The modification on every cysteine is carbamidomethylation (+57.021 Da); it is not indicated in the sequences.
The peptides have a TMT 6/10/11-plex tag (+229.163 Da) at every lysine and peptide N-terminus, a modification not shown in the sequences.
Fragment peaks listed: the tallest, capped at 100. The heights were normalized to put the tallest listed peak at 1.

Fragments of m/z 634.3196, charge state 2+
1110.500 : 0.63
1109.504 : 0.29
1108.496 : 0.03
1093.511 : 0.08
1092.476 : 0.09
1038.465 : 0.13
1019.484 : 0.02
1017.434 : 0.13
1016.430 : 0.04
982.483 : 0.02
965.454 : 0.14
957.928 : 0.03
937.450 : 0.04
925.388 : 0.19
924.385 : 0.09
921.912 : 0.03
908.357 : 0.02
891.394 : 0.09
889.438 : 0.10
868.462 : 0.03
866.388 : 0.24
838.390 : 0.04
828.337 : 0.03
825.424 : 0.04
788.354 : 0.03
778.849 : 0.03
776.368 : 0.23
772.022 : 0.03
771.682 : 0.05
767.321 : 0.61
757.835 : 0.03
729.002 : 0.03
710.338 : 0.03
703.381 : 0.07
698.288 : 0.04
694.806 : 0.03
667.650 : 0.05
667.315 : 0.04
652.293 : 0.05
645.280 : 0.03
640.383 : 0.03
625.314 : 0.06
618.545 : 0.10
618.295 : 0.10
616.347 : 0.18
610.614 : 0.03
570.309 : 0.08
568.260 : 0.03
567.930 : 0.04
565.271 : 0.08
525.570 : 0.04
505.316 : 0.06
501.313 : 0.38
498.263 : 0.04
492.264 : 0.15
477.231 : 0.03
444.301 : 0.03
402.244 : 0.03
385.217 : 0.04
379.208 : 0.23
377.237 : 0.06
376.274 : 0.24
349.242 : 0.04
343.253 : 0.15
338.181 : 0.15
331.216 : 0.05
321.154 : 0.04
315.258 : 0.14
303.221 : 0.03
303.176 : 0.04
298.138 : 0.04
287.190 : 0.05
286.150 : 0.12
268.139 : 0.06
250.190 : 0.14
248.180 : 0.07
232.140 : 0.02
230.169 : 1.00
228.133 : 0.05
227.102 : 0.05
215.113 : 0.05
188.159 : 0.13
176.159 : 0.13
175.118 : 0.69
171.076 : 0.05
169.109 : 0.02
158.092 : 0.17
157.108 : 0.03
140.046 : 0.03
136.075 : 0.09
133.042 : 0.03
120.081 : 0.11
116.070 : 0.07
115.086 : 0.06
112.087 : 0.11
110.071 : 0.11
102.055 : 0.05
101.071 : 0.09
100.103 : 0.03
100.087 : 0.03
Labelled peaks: 175.118 -> y(1)+ +R | 303.176 -> y(2)+ +Q | 402.244 -> y(3)+ +V | 501.313 -> y(4)+ +V | 776.368 -> y(6)+ +CD | 891.394 -> y(7)+ +D | 377.237 -> b(1)+ +F | 492.264 -> b(2)+ +D | 652.293 -> b(3)+ +C | 767.321 -> b(4)+ +D | 866.388 -> b(5)+ +V | 965.454 -> b(6)+ +V | 1093.511 -> b(7)+ +Q | 157.108 -> y(1)-H2O+ | 158.092 -> y(1)-NH3+ | 286.150 -> y(2)-NH3+ | 385.217 -> y(3)-NH3+ | 349.242 -> a(1)+ | 838.390 -> a(5)+ | 625.314 -> precursor-H2O++ | 101.071 -> imm. Q | 112.087 -> imm. R-NH3 | 120.081 -> imm. F | 133.042 -> imm. C(cam) | 230.169 -> tag ion
Candidates:
* FDCDVVQR (prob. 0.99)
PTMs: only the fixed ones; Intensity explained: 45%; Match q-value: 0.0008; Protein match: Myosin motor domain-containing protein (NEMVEDRAFT_v1g112613, A7SBQ9); Position in protein: 690-697; Neutral mass: 1266.625 Da; Order taken from the database: none

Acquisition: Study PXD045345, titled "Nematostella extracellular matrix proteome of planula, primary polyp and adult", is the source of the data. The sample was prepared from Nematostella vectensis. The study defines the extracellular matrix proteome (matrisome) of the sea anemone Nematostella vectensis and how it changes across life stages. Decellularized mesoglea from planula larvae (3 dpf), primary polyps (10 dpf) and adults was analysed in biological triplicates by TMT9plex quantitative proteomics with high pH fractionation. Sample conditions: material: decellularized mesoglea (extracellular matrix). Protease used: trypsin. Data acquired on Q Exactive.